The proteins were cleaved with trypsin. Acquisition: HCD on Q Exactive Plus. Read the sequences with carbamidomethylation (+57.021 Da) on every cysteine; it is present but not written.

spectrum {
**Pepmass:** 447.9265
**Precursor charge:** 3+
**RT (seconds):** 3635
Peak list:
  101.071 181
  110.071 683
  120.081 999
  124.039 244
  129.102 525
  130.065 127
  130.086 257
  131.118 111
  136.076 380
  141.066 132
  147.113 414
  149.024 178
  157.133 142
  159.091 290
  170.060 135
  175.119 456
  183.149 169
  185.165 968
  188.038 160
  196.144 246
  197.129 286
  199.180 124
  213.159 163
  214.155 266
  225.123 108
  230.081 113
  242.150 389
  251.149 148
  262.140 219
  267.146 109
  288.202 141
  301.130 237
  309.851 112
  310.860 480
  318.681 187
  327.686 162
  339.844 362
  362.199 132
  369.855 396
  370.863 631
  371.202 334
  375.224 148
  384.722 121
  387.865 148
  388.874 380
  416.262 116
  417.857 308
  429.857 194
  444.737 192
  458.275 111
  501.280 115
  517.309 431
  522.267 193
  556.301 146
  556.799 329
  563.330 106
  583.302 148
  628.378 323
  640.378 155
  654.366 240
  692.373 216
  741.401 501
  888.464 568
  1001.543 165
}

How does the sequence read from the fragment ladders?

Taking the precursor at m/z 447.9265 with its charge of 3+, we get a neutral mass of 1340.758 Da.

y series, C-terminal residue first, counted from water plus a proton (19.018):
y1 175.119: +156.101 = R
y2 288.202: +113.083 = L/I
y3 416.262: +128.060 = Q
y4 517.309: +101.047 = T
y5 654.366: +137.057 = H
y6 741.401: +87.035 = S
y7 888.464: +147.063 = F
y8 1001.543: +113.079 = L/I
From the last y ion to the intact peptide (MH+): 340.22 = a gap of unknown composition

These singly charged ions give only part of the sequence: [gap 340.22]LFSHTQLR. L stands for leucine or isoleucine, which have the same mass.

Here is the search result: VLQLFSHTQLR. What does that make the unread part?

The gap of 340.22 is VLQ, calculated 340.211.
Whole peptide: calculated 1340.756 Da, measured 1340.758.

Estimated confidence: almost certain, 99%
Peak assignments:
imm Q	101.071
imm H	110.071
imm F	120.081
y1	175.119
a2	185.165
b2	213.159
int(LQ-CO)	214.155
int(LQ)	242.150
y2	288.202
y5-H2O++	318.681
y5++	327.686
y6-H2O++	362.199
y6++	371.202
y3	416.262
y7++	444.737
y8++	501.280
y4	517.309
y9-H2O++	556.301
y9-NH3++	556.799
y5	654.366
y6	741.401
y7	888.464
y8	1001.543